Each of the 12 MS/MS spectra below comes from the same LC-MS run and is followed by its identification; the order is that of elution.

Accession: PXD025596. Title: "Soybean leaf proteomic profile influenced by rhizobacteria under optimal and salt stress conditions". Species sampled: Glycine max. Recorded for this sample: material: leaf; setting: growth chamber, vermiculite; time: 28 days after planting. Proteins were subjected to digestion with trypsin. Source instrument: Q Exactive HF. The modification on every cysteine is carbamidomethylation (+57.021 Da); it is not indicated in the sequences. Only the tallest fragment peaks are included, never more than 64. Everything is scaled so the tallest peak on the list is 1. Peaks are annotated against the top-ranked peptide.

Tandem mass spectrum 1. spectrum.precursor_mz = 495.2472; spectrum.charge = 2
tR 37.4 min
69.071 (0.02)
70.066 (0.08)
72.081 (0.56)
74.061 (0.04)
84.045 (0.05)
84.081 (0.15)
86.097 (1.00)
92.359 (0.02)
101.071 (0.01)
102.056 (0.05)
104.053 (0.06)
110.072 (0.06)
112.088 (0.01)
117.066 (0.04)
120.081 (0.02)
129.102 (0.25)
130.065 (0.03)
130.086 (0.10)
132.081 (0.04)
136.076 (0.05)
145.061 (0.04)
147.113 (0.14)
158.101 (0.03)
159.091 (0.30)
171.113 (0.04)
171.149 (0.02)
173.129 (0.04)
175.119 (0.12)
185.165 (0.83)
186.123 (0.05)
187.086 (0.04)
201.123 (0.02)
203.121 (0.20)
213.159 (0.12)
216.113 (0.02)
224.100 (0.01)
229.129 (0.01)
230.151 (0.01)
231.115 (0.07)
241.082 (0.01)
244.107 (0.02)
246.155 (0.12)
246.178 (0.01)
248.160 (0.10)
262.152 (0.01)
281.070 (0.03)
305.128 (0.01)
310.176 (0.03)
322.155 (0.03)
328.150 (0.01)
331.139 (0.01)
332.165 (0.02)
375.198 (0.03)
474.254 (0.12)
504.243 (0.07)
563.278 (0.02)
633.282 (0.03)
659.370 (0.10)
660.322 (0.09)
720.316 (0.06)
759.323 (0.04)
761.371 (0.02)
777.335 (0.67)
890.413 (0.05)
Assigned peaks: 175.119 = y1; 246.155 = y2; 375.198 = y3; 504.243 = y4; 633.282 = y5; 720.316 = y6; 777.335 = y7; 890.413 = y8; 213.159 = b2; 229.129 = y2-NH3; 244.107 = y4-NH3^2+; 759.323 = y7-H2O; 185.165 = a2; 117.066 = internal-GS-CO; 145.061 = internal-GS; 171.113 = internal-IG; 72.081 = immonium V; 84.045 = immonium E-H2O; 86.097 = immonium L/I; 102.056 = immonium E; 112.088 = immonium R-NH3
Rank 1: VIGSEEEAR 99%
Modified residues: none; Molecular formula: C40H68N12O17; Precursor error: -2.7 ppm; Intensity explained: 61%

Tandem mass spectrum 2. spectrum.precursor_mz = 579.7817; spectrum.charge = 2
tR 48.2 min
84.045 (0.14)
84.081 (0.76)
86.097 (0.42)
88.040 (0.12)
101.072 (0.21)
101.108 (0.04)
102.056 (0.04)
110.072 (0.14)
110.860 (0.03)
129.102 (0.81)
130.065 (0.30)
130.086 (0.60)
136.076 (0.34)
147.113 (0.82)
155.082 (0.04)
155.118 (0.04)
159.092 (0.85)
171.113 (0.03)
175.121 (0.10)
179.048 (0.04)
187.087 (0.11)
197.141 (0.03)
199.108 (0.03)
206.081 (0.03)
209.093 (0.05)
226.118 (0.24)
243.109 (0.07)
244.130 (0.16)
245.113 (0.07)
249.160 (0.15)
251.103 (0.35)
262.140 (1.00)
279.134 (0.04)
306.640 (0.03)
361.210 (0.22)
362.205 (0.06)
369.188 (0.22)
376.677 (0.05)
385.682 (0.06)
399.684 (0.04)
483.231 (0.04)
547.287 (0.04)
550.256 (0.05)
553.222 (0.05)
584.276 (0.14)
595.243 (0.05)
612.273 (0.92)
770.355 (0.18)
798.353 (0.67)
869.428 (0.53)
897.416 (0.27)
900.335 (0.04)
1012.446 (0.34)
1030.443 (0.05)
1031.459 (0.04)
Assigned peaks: 147.113 = y1; 262.140 = y2; 361.210 = y3; 1030.443 = y9; 798.353 = b7; 399.684 = b7^2+; 897.416 = b8; 1012.446 = b9; 129.102 = y1-H2O; 130.086 = y1-NH3; 244.130 = y2-H2O; 245.113 = y2-NH3; 369.188 = y6-H2O^2+; 101.108 = a1; 770.355 = a7; 869.428 = a8; 84.045 = immonium E-H2O; 84.081 = immonium K-NH3; 88.040 = immonium D; 101.072 = immonium Q; 102.056 = immonium E; 110.072 = immonium H
Rank 1: KMGSEQHVDK 90%
Modified residues: none; Molecular formula: C47H79N15O17S; Precursor error: -0.9 ppm; Intensity explained: 60%; Protein: RRM domain-containing protein (GLYMA_07G170300, K7L295)

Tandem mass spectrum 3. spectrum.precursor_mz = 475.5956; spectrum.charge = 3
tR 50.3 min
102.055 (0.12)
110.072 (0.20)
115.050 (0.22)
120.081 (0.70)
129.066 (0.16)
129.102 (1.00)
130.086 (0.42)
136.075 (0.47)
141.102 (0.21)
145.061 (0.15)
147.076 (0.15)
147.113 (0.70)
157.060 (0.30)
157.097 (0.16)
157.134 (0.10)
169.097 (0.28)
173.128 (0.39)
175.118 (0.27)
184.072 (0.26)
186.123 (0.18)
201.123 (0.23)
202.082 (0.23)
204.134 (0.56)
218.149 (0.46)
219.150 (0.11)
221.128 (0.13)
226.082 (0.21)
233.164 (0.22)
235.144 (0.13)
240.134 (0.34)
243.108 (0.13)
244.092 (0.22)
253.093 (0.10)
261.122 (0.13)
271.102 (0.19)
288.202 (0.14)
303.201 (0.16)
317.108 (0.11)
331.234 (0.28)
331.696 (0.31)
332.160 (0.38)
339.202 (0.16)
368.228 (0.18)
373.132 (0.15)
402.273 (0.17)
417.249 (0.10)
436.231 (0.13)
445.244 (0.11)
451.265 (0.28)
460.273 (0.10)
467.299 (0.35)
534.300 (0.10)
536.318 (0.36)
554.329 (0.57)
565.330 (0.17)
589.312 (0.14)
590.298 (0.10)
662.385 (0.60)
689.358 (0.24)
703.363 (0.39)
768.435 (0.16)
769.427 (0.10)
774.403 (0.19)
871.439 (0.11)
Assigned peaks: 147.113 = y1; 218.149 = y2; 331.234 = y3; 460.273 = y4; 589.312 = y5; 703.363 = y6; 774.403 = y7; 871.439 = y8; 436.231 = y8^2+; 368.228 = b4; 467.299 = b5; 554.329 = b6; 129.102 = y1-H2O; 130.086 = y1-NH3; 201.123 = y2-NH3; 536.318 = b6-H2O; 240.134 = internal-PAA; 339.202 = internal-PAAV; 373.132 = internal-NEE; 102.055 = immonium E
Rank 1: KPAAVSPANEELAK 99%
Modified residues: none; Molecular formula: C62H105N17O21; Precursor error: -1.5 ppm; Intensity explained: 40%

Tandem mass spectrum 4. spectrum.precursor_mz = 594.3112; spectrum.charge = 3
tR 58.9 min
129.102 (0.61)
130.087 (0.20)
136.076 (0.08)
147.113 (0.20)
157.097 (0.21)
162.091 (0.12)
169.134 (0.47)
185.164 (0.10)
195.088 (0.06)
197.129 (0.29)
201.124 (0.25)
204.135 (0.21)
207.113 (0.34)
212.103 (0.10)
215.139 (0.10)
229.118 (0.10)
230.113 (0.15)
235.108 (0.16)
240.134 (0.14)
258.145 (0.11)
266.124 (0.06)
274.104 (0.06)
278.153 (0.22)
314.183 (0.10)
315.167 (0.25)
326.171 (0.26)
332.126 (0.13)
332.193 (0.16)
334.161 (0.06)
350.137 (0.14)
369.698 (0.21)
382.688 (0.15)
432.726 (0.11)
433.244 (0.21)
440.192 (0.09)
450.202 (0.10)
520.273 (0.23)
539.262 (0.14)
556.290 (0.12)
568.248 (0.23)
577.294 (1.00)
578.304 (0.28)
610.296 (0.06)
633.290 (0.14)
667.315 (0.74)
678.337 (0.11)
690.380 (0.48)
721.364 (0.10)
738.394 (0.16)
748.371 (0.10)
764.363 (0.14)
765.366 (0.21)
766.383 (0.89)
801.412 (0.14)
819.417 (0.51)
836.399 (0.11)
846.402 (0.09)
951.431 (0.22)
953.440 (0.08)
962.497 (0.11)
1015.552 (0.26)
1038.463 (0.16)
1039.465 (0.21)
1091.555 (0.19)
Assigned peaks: 147.113 = y1; 204.135 = y2; 332.193 = y3; 433.244 = y4; 520.273 = y5; 577.294 = y6; 690.380 = y7; 819.417 = y8; 1015.552 = y10; 157.097 = b2; 539.262 = b6; 667.315 = b7; 334.161 = b7^2+; 766.383 = b8; 962.497 = b10; 1091.555 = b11; 130.087 = y1-NH3; 314.183 = y3-H2O; 315.167 = y3-NH3; 801.412 = y8-H2O; 748.371 = b8-H2O; 846.402 = b9-NH3; 129.102 = a2; 738.394 = a8; 169.134 = internal-VP-CO; 197.129 = internal-VP; 201.124 = internal-VE-CO; 212.103 = internal-TQ-H2O; 229.118 = internal-VE; 230.113 = internal-TQ; 240.134 = internal-IGS-H2O; 258.145 = internal-IGS; 266.124 = internal-HQ; 326.171 = internal-PVE
Rank 1: VGGSTHQVPVEIGSTQGK 99%
Modified residues: none; Molecular formula: C75H125N23O27; Precursor error: +0.1 ppm; Intensity explained: 68%

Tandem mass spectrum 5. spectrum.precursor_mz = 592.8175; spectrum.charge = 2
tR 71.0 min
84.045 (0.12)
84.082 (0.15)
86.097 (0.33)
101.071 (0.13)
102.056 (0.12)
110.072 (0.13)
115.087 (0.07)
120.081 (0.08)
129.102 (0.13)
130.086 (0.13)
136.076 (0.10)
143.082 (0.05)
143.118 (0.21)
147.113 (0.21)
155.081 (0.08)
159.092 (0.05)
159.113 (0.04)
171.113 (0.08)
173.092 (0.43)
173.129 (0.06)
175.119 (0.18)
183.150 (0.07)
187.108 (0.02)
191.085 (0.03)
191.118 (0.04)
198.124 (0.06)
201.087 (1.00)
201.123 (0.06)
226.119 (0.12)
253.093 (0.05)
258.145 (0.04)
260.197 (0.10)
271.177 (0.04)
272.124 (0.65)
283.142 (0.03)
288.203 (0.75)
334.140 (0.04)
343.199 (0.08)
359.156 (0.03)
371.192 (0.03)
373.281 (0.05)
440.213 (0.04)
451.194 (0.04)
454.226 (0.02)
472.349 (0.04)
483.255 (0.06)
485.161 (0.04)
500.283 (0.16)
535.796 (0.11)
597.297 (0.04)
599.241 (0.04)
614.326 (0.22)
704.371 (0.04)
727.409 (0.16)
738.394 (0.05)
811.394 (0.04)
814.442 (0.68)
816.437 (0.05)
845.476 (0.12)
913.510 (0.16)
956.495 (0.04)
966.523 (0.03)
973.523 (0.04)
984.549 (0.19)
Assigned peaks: 175.119 = y1; 288.203 = y2; 500.283 = y4; 614.326 = y5; 727.409 = y6; 814.442 = y7; 913.510 = y8; 984.549 = y9; 201.087 = b2; 272.124 = b3; 371.192 = b4; 271.177 = y2-NH3; 483.255 = y4-NH3; 597.297 = y5-NH3; 440.213 = b5-H2O; 173.092 = a2; 343.199 = a4; 143.118 = internal-AV-CO; 159.113 = internal-VS-CO; 171.113 = internal-AV; 173.129 = internal-SI-CO; 187.108 = internal-VS; 201.123 = internal-SI; 258.145 = internal-AVS; 84.045 = immonium E-H2O; 86.097 = immonium L/I; 102.056 = immonium E
Rank 1: AEAVSINPDIR 99%
Modified residues: none; Molecular formula: C50H85N15O18; Precursor error: +0.6 ppm; Intensity explained: 69%

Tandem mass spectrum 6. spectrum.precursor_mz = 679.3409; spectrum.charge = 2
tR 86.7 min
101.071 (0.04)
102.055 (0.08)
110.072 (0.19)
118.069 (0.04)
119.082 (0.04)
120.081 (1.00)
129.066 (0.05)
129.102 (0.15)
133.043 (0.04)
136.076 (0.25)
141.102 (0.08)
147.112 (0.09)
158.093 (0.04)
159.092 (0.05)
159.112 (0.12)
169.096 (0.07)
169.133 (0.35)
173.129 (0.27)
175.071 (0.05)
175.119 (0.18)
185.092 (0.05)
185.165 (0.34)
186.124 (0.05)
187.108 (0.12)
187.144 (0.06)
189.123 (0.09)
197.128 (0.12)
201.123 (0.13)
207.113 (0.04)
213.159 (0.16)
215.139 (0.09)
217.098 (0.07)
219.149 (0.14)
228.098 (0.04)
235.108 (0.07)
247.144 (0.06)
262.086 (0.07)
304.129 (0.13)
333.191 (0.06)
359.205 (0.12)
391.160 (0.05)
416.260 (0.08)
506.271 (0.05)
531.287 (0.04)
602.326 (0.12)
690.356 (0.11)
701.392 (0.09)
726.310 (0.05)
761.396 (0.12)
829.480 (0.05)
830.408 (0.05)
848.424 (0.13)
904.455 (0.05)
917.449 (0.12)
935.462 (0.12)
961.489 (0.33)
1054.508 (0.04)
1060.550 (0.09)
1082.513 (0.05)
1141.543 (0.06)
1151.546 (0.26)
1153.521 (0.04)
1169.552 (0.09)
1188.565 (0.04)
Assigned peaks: 189.123 = y2; 1054.508 = y11; 690.356 = b6; 761.396 = b7; 848.424 = b8; 935.462 = b9; 1082.513 = b10; 1169.552 = b11; 830.408 = b8-H2O; 917.449 = b9-H2O; 1151.546 = b11-H2O; 102.055 = immonium E; 120.081 = immonium F
Rank 1: RFVESAASSFSVA 99%
Modified residues: none; Molecular formula: C60H92N16O20; Precursor error: -0.1 ppm; Intensity explained: 30%
Looks chimeric with: VIFVTCEDDEKVADIQR (3+), giving 175.119 = y1; 213.159 = b2; 416.260 = y3; 531.287 = y4; 602.326 = y5; 701.392 = y6

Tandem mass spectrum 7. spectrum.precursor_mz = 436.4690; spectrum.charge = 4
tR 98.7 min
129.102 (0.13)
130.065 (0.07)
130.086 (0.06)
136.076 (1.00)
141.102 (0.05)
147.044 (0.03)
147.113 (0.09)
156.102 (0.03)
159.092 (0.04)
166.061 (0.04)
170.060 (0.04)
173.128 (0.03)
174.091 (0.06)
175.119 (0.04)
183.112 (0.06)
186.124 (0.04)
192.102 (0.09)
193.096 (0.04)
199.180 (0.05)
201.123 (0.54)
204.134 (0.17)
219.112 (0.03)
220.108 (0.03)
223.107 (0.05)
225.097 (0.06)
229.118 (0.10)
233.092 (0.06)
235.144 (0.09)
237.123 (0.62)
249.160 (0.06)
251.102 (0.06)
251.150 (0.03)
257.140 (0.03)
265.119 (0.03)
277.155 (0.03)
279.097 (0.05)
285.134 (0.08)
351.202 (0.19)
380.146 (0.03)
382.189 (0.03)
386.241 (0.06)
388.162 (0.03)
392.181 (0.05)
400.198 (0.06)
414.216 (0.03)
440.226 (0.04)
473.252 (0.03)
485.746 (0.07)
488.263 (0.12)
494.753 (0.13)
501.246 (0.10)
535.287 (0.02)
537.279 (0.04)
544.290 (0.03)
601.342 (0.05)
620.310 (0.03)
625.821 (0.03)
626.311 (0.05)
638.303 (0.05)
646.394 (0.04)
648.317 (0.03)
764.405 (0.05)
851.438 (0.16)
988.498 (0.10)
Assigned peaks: 147.113 = y1; 204.134 = y2; 351.202 = y3; 488.263 = y4; 601.342 = y5; 201.123 = y5^3+; 764.405 = y6; 851.438 = y7; 988.498 = y8; 494.753 = y8^2+; 544.290 = y9^2+; 625.821 = y10^2+; 265.119 = b2; 380.146 = b3; 129.102 = y1-H2O; 130.086 = y1-NH3; 186.124 = y2-H2O; 485.746 = y8-H2O^2+; 535.287 = y9-H2O^2+; 237.123 = a2; 223.107 = internal-SY-CO; 225.097 = internal-HS; 229.118 = internal-DL; 233.092 = internal-SY-H2O; 249.160 = internal-LY-CO; 251.102 = internal-SY; 251.150 = internal-LH; 257.140 = internal-HF-CO; 277.155 = internal-LY; 279.097 = internal-YD; 285.134 = internal-HF; 388.162 = internal-HSY; 392.181 = internal-YDL; 400.198 = internal-YVH; 414.216 = internal-YLH; 501.246 = internal-HSYL; 136.076 = immonium Y
Rank 1: TYDLYVHSYLHFGK 99%
Modified residues: none; Molecular formula: C84H115N19O22; Precursor error: +0.3 ppm; Intensity explained: 79%; Protein: Apyrase (LOC100784833, A0A368UK88)

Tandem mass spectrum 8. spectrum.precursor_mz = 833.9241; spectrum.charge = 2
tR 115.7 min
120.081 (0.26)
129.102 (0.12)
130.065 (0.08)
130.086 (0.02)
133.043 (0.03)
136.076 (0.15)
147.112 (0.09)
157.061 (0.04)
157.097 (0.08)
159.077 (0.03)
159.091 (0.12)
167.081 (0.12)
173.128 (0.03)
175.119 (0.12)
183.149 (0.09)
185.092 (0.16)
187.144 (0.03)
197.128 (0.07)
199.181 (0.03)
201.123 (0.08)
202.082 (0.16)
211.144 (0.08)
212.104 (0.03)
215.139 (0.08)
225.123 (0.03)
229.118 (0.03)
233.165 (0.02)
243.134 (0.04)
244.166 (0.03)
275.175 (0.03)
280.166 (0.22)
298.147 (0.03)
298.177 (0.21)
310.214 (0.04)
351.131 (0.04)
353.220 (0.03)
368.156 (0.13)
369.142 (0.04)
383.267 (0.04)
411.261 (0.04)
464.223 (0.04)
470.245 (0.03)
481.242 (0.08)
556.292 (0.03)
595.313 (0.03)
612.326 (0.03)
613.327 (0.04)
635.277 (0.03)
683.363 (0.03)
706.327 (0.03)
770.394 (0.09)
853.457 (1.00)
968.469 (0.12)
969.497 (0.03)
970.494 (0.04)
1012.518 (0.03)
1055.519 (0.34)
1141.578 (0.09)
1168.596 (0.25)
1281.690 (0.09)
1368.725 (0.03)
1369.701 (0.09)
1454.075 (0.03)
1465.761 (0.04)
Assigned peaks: 175.119 = y1; 556.292 = y4; 853.457 = y7; 968.469 = y8; 1055.519 = y9; 1168.596 = y10; 1281.690 = y11; 1368.725 = y12; 1465.761 = y13; 202.082 = b2; 612.326 = b6; 368.156 = b4-H2O; 369.142 = b4-NH3; 481.242 = b5-H2O; 595.313 = b6-NH3; 157.097 = internal-PS-CO; 167.081 = internal-PS-H2O; 173.128 = internal-SL-CO; 185.092 = internal-PS; 201.123 = internal-SL; 212.104 = internal-NP; 280.166 = internal-PSL-H2O; 298.177 = internal-PSL; 411.261 = internal-PSLL; 120.081 = immonium F
Rank 1: SNPSLLSDPSLSFFR 99%
Modified residues: none; Molecular formula: C75H115N19O24; Precursor error: -1.6 ppm; Intensity explained: 65%; Protein: STI1 domain-containing protein (LOC100816488, I1K0G0)

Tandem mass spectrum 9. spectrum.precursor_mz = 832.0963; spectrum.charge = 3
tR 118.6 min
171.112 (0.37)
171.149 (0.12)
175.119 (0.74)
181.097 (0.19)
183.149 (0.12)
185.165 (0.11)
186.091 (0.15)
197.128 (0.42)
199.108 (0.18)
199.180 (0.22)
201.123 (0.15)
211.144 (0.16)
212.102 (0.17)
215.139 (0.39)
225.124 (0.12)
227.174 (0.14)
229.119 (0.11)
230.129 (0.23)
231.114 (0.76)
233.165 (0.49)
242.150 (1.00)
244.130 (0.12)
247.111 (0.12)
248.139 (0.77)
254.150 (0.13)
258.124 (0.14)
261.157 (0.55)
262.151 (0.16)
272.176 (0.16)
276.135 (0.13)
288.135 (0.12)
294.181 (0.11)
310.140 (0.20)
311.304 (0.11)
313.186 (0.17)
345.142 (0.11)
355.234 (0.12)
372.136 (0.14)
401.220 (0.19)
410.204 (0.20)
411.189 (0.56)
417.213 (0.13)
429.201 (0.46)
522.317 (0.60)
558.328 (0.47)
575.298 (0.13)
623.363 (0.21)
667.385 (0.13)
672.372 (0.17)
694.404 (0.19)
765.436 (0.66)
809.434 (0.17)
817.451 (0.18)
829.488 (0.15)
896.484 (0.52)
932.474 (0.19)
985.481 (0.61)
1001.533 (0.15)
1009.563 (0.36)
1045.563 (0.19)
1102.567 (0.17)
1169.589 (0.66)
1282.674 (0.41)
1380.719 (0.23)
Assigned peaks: 175.119 = y1; 522.317 = y4; 623.363 = y5; 694.404 = y6; 765.436 = y7; 896.484 = y8; 1009.563 = y9; 1169.589 = y10; 1282.674 = y11; 242.150 = b3; 355.234 = b4; 244.130 = internal-AAT; 372.136 = internal-PNC
Rank 1: GALIANPNCSTIICLMAATPLHR 99%
Modified residues: only the fixed ones; Molecular formula: C106H180N32O31S3; Precursor error: +0.7 ppm; Intensity explained: 32%

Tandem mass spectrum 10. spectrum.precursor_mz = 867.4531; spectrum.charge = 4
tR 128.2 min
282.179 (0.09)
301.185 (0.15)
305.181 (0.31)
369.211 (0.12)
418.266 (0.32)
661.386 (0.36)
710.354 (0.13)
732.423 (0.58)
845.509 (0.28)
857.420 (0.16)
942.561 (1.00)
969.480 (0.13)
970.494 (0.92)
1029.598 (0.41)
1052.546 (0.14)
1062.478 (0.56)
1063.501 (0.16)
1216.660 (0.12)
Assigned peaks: 305.181 = y3; 418.266 = y4; 661.386 = y7; 732.423 = y8; 845.509 = y9; 942.561 = y10; 1029.598 = y11; 710.354 = b6; 857.420 = b7; 970.494 = b8; 282.179 = internal-PLA; 369.211 = internal-SPLA
Rank 1: HKVESEFLPLYTNYGTGLTTWSPLASGVLTGK 90%
Modified residues: none; Molecular formula: C160H244N38O48; Precursor error: +0.4 ppm; Intensity explained: 79%

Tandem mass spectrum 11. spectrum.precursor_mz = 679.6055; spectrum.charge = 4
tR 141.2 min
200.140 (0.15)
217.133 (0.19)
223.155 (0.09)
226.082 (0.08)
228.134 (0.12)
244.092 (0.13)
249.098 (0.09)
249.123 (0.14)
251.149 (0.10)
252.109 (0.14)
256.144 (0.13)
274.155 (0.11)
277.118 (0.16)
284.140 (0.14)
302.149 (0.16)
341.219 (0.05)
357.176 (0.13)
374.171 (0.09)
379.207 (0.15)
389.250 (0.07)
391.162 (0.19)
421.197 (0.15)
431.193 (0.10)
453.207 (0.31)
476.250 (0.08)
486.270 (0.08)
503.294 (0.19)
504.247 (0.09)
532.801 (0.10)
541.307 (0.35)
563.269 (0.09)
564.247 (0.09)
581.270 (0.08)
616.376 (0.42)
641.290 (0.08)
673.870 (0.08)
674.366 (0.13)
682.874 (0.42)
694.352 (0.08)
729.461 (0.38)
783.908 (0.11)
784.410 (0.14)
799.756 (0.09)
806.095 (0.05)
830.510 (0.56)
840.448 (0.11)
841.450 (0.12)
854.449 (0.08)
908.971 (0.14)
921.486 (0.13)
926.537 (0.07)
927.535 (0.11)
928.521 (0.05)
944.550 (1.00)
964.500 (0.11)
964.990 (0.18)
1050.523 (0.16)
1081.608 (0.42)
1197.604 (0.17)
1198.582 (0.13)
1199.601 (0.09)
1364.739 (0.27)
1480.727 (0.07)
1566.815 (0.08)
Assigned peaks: 389.250 = y3; 503.294 = y4; 616.376 = y5; 729.461 = y6; 830.510 = y7; 944.550 = y8; 1081.608 = y9; 541.307 = y9^2+; 1364.739 = y11; 682.874 = y11^2+; 1566.815 = y13; 783.908 = y13^2+; 840.448 = y14^2+; 908.971 = y15^2+; 854.449 = y21^3+; 302.149 = b3; 431.193 = b4; 1050.523 = b18^2+; 486.270 = y4-NH3; 926.537 = y8-H2O; 927.535 = y8-NH3; 532.801 = y9-NH3^2+; 673.870 = y11-H2O^2+; 674.366 = y11-NH3^2+; 964.500 = y16-NH3^2+; 284.140 = b3-H2O; 641.290 = b6-NH3; 274.155 = a3; 200.140 = internal-NL-CO; 223.155 = internal-HL-CO; 226.082 = internal-EN-H2O; 228.134 = internal-NL; 244.092 = internal-EN; 249.123 = internal-FE-CO; 251.149 = internal-HL; 252.109 = internal-HN; 277.118 = internal-FE; 341.219 = internal-NLL; 357.176 = internal-ENL; 374.171 = internal-PFE; 379.207 = internal-LQH; 391.162 = internal-FEN; 421.197 = internal-PWH; 453.207 = internal-HLSD; 504.247 = internal-FENL; 784.410 = y13^2+ iso1
Rank 1: GPFENLLQHLSDPWHNTIINTIR 99%
Modified residues: none; Molecular formula: C123H187N35O35; Precursor error: +0.0 ppm; Intensity explained: 82%

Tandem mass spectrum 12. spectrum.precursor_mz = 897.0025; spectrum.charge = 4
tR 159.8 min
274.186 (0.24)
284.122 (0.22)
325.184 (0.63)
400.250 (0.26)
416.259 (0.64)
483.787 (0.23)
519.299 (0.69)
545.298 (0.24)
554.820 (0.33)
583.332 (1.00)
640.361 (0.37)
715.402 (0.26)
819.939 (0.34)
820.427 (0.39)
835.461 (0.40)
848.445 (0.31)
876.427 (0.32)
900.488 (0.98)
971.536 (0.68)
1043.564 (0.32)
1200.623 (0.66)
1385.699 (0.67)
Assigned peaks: 416.259 = y4; 545.298 = y5; 715.402 = y7; 900.488 = y9; 971.536 = y10; 1200.623 = y13; 1385.699 = y15; 819.939 = y18^2+; 848.445 = y19^2+; 325.184 = b3; 835.461 = b9-H2O
Rank 1: NPIISAASVIAAGLAVGLASIGPGVGQGTAAGQAVEGIAR 90%
Modified residues: none; Molecular formula: C156H266N46O50; Precursor error: +3.4 ppm; Intensity explained: 57%; Protein: ATP synthase subunit c, chloroplastic (atpH, P69195)